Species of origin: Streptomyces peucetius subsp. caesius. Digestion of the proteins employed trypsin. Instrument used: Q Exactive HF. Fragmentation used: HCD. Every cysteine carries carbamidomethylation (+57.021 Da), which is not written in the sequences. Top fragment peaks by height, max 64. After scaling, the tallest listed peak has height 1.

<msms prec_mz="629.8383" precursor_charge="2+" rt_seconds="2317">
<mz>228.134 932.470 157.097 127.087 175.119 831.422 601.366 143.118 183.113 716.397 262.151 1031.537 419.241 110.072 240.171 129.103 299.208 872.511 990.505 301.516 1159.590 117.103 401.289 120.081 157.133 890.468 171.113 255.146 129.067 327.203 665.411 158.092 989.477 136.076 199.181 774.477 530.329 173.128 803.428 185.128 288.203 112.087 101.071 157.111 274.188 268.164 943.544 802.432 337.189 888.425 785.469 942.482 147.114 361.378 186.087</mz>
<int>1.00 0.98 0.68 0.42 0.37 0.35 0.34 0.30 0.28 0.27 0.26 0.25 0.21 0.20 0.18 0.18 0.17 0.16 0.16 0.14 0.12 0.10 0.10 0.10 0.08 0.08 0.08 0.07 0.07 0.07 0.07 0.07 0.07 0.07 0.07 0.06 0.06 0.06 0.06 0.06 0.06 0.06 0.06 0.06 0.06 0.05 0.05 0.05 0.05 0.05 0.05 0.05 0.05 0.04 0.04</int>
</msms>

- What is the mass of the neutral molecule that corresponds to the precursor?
  Neutral mass: 1257.662 Da; formula: (m/z − 1.00728) × 2.

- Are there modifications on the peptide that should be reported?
  No.

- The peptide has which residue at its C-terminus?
  It is arginine (R).

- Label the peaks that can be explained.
  y1 +R at 175.119, y2 +L at 288.203, y3 +I at 401.289, y4 +E at 530.329, y5 +A at 601.366, y6 +D at 716.397, y7 +D at 831.422, y8 +T at 932.470, y9 +V at 1031.537, y11 +GA at 1159.590, b2 +VG at 157.097, b3 +A at 228.134, b4 +V at 327.203, y1-NH3 at 158.092, a2 at 129.103, a4 at 299.208, int GA-CO at 101.071, int GA at 129.067, int AV-CO at 143.118, int AV at 171.113, immonium R-NH3 at 112.087

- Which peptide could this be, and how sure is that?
  VGAVTDDAEILR
Chance of being right: 99%